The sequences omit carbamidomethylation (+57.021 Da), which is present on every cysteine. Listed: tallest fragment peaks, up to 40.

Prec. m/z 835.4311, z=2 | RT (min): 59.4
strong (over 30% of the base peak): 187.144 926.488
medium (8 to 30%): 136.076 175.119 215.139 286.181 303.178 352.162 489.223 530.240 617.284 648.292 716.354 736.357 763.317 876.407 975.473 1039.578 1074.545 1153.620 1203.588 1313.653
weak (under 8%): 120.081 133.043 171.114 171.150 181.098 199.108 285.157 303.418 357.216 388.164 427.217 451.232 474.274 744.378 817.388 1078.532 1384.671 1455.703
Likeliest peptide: TIAACNLPIVQGPCR
Probability correct: 0.99
Elemental formula: C70H120N22O21S2
Theoretical neutral mass: 1668.8440 Da
Intensity explained: 58%
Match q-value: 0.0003
From protein: Protein AMBP (Ambp, Q07456)
Protein positions: 282-296
Protein's organism: Mus musculus
Assignments: 133.043 imm. C(cam), 175.119 y1, 187.144 a2, 215.139 b2, 285.157 internal-VQG, 286.181 b3, 357.216 b4, 388.164 internal-CNL, 489.223 y4, 617.284 y5, 716.354 y6, 744.378 b7, 926.488 y8, 1039.578 y9, 1153.620 y10, 1313.653 y11, 1384.671 y12, 1455.703 y13

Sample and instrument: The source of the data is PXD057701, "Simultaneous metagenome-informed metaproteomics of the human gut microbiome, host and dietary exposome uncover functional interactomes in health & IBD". Organisms in this study: Homo sapiens and Mus musculus. Stool lysed in 5% SDS, S-trap tryptic digestion, Oasis HLB cleanup; nanoUPLC HSS T3 C18, 155 min gradient; Q Exactive HF-X data-dependent Top10 label-free acquisition. The peptides come from proteins digested with trypsin. The experiment used HCD for fragmentation.